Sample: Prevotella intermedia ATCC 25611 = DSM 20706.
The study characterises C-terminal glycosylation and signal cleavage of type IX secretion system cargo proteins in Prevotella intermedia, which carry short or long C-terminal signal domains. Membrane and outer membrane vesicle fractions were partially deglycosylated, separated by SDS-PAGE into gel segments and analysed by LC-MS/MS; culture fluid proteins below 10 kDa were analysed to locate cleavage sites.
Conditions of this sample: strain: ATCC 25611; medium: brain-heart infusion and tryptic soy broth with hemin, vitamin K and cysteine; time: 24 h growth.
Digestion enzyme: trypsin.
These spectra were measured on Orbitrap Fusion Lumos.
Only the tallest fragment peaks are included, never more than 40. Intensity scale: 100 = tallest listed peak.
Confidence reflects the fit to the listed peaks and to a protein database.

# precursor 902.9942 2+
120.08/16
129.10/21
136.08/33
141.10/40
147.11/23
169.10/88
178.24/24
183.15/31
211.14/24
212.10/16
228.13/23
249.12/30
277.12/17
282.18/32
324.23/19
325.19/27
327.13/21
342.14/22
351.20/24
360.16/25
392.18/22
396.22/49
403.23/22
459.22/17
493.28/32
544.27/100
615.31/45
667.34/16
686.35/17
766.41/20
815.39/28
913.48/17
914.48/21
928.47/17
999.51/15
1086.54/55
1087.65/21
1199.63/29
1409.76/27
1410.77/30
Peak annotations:
- y1, 147.11
- y5, 544.27
- y6, 615.31
- y7, 686.35
- y8, 815.39
- y9, 928.47
- y10, 999.51
- y11, 1086.54
- y12, 1199.63
- y14, 1409.76
- b2, 169.10
- b3, 282.18
- b4, 396.22
- b5, 493.28
- y1-H2O, 129.10
- a2, 141.10
- PI-CO internal, 183.15
- PI internal, 211.14
- NP internal, 212.10
- LN internal, 228.13
- PII internal, 324.23
- LNP internal, 325.19
- PND internal, 327.13
- y14 iso1, 1410.77
Possible sequences: {"[Delta:H(2)C(2)]-AALNPIISAIEAAPNDAK": "85%", "none of these": "15%"}
Mods: an acetaldehyde adduct on the N-terminus
Monoisotopic mass: 1803.9731 Da
Share of listed intensity explained: 70%
Bond coverage: 13 of 17
Observed mass: 1803.974 Da
Stretches of unproven order: A1-A2, P14-A17